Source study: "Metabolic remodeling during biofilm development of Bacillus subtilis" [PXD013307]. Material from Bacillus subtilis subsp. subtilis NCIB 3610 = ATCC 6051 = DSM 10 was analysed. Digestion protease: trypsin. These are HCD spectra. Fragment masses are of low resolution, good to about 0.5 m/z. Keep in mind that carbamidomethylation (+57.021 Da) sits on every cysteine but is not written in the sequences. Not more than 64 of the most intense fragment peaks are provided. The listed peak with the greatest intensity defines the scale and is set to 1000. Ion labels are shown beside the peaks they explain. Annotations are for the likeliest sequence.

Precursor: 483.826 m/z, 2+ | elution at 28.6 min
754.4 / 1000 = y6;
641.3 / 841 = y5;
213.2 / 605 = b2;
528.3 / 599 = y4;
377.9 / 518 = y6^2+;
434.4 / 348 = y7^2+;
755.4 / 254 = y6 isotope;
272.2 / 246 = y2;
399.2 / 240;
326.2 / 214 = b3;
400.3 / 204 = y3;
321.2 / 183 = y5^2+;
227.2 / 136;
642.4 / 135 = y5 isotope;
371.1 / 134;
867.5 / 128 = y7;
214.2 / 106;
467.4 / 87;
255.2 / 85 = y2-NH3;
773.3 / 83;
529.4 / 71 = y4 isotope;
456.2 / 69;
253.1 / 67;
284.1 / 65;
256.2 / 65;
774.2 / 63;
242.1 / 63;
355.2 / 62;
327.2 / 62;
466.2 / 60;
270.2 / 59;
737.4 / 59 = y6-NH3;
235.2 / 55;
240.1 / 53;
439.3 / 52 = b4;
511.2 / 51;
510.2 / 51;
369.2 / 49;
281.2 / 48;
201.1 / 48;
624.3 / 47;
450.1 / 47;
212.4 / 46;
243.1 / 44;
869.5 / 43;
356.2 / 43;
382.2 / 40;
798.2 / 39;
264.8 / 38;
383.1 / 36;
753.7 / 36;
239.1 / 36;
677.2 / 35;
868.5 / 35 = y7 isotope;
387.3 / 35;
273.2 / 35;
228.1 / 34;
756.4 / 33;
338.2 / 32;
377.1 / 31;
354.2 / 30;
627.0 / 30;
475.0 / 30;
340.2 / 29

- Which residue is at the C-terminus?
  Arginine, written R.

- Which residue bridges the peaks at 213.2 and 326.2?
  A residue mass of 113.1, that of leucine or isoleucine (L/I), matches the observed gap of 113.0.

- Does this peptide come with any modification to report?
  The answer is no.

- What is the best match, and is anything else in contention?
  VLLLQKPR [99%]

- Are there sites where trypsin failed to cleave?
  No.

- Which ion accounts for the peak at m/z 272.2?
  m/z 272.2: y2, the last 2 residues (PR), charge 1+.

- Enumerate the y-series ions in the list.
  y2, y3, y4, y5, y6 and y7.